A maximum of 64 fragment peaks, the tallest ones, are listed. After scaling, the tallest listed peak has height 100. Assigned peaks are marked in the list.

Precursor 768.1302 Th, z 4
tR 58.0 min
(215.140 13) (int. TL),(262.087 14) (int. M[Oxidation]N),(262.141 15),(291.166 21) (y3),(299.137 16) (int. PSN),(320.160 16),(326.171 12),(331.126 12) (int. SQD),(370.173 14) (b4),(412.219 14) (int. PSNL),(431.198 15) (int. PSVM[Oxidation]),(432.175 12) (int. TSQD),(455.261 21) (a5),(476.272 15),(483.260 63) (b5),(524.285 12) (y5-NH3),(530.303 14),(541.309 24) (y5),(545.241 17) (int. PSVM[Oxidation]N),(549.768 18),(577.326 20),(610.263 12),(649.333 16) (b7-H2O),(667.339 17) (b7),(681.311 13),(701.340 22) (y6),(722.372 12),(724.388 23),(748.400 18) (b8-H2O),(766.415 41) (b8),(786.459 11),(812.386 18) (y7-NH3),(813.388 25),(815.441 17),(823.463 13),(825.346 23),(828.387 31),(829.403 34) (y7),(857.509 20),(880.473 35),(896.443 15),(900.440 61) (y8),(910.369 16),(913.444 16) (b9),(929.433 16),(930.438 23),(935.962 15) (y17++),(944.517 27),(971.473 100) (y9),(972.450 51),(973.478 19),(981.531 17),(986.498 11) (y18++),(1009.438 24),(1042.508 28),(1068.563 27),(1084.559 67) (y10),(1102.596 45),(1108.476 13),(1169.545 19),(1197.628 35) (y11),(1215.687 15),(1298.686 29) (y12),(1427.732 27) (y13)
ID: APSNLPSVM[Oxidation]NATSQDIETLLAAQC[Carbamidomethyl]HLGSK (confidence 98%)
Mods: oxidation on M9 and carbamidomethylation on C24; Molecular formula: C128H213N37O46S2; Calculated monoisotopic mass: 3068.4907 Da; Precursor error: +0.3 ppm; Bonds covered: 17 of 28; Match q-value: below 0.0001; Source protein: Small ribosomal subunit protein uS2 (RPS0, A0A2H3HG08); Protein positions: 2-30; Species: Gibberella zeae

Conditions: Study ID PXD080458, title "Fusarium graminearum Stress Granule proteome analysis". Sample species: Fusarium graminearum. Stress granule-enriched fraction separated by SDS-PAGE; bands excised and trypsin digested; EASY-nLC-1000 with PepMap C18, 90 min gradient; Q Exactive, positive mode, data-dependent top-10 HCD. Conditions of this sample: extract: stress granule-enriched fraction. Enzyme: trypsin. The spectra were recorded on Q Exactive.